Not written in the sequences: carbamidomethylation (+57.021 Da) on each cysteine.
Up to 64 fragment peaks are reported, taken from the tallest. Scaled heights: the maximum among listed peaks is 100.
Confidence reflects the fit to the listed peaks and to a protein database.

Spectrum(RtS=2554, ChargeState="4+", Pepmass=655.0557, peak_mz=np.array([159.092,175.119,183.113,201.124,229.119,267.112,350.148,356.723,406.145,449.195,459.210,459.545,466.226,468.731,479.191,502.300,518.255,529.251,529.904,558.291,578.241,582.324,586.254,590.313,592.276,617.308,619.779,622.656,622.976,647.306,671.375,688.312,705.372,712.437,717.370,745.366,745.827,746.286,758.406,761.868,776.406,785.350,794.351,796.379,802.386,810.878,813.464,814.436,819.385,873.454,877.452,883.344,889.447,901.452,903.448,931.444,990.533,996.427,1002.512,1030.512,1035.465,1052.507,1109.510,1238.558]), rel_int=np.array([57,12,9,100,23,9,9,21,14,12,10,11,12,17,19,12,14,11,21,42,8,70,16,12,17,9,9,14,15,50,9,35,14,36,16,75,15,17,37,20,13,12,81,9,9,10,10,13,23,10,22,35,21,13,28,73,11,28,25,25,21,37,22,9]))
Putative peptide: DAARPAYWVPDHEILHCHNCR (prob. 99%)
PTMs: only the fixed ones
Precursor mass error: +2.8 ppm
Explained intensity: 47%
Backbone bonds with an ion: 13 of 20
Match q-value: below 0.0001
Stretches of unproven order: D1-Y7, N19-C20
Assigned peaks:
159.092: W immonium
175.119: y1
350.148: int(PDH)
449.195: y3
459.210: y10^3+
459.545: y10^3+ M+1
466.226: b8^2+
479.191: int(PDHE)
529.904: y12^3+
586.254: y4
592.276: int(PDHEI)
617.308: int(PAYWV)
619.779: y9^2+
688.312: y10^2+
717.370: a7
745.366: b7
745.827: y11^2+
746.286: y5
785.350: y12-H2O^2+
794.351: y12^2+
802.386: b14-H2O^2+
883.344: y6
903.448: a8
931.444: b8
996.427: y7
1030.512: b9
1109.510: y8
1238.558: y9

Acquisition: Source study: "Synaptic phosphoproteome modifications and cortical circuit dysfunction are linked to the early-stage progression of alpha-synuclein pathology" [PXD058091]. Material from Mus musculus was analysed. Recorded for this sample: strain: C57; material: sensorimotor cortex homogenate; treatment: alpha-synuclein preformed fibrils; time: 3 months post-injection; extract: phosphopeptide enrichment (PolyMAC). Enzymatic digestion was performed using trypsin. Spectra were acquired by HCD fragmentation; the instrument was Orbitrap Fusion Lumos.